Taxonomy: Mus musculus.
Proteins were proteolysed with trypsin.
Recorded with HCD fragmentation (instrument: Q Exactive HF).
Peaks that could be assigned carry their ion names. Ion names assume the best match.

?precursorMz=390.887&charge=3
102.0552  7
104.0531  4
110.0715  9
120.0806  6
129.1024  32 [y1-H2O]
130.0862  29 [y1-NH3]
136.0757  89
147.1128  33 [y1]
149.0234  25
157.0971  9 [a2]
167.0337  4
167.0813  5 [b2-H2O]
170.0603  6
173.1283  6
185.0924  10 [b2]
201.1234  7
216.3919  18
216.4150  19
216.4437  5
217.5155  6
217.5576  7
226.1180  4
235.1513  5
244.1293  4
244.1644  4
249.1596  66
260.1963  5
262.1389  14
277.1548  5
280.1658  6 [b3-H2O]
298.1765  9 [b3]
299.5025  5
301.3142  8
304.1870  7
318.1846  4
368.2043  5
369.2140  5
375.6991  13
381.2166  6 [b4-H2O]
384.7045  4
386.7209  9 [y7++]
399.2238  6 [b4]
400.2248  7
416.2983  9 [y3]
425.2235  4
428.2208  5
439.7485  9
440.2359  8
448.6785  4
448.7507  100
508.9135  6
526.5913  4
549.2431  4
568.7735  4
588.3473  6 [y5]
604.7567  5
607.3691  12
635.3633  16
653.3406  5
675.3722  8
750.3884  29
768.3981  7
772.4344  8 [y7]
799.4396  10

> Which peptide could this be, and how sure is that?
PSLTPSGDLRK (prob. 0.99)

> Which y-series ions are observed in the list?
y1, y3, y5 and y7.

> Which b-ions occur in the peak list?
b2, b3 and b4.